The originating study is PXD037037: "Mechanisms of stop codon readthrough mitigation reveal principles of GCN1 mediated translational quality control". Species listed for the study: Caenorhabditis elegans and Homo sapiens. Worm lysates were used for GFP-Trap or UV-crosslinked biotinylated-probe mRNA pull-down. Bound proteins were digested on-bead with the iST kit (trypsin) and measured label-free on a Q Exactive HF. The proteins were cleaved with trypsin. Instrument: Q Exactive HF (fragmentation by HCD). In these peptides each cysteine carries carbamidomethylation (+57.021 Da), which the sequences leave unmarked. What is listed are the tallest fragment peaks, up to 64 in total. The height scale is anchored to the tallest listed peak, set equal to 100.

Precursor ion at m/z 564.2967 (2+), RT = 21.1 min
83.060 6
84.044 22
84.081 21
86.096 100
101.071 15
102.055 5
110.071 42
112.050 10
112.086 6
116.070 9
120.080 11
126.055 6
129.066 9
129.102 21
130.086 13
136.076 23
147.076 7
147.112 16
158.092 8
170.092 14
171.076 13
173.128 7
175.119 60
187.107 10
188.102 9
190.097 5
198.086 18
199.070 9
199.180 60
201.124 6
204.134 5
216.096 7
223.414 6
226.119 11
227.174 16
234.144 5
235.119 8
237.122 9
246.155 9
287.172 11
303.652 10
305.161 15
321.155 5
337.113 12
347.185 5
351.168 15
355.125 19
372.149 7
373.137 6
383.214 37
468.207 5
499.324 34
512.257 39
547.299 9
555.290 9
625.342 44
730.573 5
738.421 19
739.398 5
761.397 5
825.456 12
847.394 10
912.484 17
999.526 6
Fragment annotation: 84.044 Imm-E-H2O, 86.096 Imm-L/I, 101.071 a1, 102.055 Imm-E, 110.071 Imm-H, 112.086 Imm-R-NH3, 158.092 y1-NH3, 173.128 SL-CO internal, 175.119 y1, 188.102 a2, 198.086 b2-H2O, 199.070 b2-NH3, 199.180 LL-CO internal, 201.124 SL internal, 216.096 b2, 227.174 LL internal, 246.155 y2, 372.149 b4-H2O, 373.137 b4-NH3, 383.214 y3, 512.257 y4, 555.290 parent-H2O^2, 625.342 y5, 738.421 y6, 825.456 y7, 912.484 y8, 999.526 y9
Candidate sequences:
1) QSSSLLEHAR (confidence 90%)
Elemental formula: C46H78N16O17
Bonds covered: 9 of 9
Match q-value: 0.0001
Source protein: Zinc finger protein 275 (ZNF275, Q9NSD4)
Location: 332-341
Measured neutral mass: 1126.579 Da
Order not fixed by the main ion series: none